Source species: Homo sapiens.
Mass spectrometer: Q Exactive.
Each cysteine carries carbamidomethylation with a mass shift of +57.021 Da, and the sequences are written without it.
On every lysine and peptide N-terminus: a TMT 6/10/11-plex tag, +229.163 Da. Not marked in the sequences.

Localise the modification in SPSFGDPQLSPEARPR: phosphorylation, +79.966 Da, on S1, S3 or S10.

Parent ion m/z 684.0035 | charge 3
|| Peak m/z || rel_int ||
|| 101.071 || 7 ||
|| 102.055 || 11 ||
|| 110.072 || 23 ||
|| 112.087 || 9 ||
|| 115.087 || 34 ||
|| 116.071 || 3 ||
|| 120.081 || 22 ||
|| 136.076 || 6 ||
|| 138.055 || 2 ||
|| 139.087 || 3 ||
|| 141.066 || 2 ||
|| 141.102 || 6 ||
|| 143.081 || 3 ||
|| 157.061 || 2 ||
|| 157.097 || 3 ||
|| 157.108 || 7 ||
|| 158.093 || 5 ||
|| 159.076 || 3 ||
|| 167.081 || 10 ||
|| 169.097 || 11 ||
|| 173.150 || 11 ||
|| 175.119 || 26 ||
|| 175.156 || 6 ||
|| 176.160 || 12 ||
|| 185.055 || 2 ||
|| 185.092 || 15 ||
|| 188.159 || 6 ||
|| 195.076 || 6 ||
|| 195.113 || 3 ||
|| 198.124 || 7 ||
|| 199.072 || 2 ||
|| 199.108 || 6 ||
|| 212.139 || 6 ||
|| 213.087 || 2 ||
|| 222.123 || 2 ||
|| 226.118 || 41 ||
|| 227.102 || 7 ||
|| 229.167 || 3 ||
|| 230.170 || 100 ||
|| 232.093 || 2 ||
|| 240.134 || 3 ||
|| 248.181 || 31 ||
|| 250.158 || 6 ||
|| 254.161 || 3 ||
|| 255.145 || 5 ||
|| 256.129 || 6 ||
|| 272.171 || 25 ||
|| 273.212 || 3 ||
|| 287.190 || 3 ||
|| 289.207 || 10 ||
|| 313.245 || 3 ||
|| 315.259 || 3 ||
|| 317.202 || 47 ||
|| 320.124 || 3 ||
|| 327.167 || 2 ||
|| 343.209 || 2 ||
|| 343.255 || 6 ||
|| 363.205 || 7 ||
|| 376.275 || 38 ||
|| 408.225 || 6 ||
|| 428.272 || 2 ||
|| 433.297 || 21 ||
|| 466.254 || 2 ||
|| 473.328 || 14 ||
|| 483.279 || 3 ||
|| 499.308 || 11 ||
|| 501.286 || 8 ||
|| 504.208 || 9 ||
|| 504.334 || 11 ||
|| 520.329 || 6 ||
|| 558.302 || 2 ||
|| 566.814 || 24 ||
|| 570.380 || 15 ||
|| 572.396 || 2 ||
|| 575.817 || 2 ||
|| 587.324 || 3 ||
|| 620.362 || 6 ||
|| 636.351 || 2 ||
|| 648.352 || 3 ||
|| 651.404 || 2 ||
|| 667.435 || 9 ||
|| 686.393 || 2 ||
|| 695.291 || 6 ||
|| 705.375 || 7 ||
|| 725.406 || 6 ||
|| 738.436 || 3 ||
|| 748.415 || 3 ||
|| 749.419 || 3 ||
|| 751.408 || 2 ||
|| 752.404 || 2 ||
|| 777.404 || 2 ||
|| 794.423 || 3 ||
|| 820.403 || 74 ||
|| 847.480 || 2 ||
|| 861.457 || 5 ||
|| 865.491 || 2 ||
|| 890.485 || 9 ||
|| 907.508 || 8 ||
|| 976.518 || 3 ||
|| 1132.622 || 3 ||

It is S10, and not S3, that fits b_3 at 501.286, b_5 at 705.375 and b_6 at 820.403. On the basis of b_1 at 317.202, b_3 at 501.286 and b_6 at 820.403, the site that fits is S10, not S1. The site of modification is S10; the peptide is SPSFGDPQLS(+79.97)PEARPR.

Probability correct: 99%
Assignments: [(101.071, "immonium Q"), (102.055, "immonium E"), (112.087, "immonium R-NH3"), (120.081, "immonium F"), (157.108, "y_1-H2O"), (158.093, "y_1-NH3"), (175.119, "y_1"), (230.170, "tag ion"), (250.158, "y_4++"), (254.161, "y_2-H2O"), (255.145, "y_2-NH3"), (272.171, "y_2"), (289.207, "a_1"), (317.202, "b_1"), (320.124, "internal-FGD"), (363.205, "y_6++"), (428.272, "y_3"), (483.279, "b_3-H2O"), (499.308, "y_4"), (501.286, "b_3"), (504.208, "internal-PSFGD"), (566.814, "y_10-H3PO4++"), (620.362, "a_4"), (648.352, "b_4"), (705.375, "b_5"), (725.406, "y_6"), (794.423, "y_7-H3PO4"), (820.403, "b_6"), (907.508, "y_8-H3PO4"), (1132.622, "y_10-H3PO4")]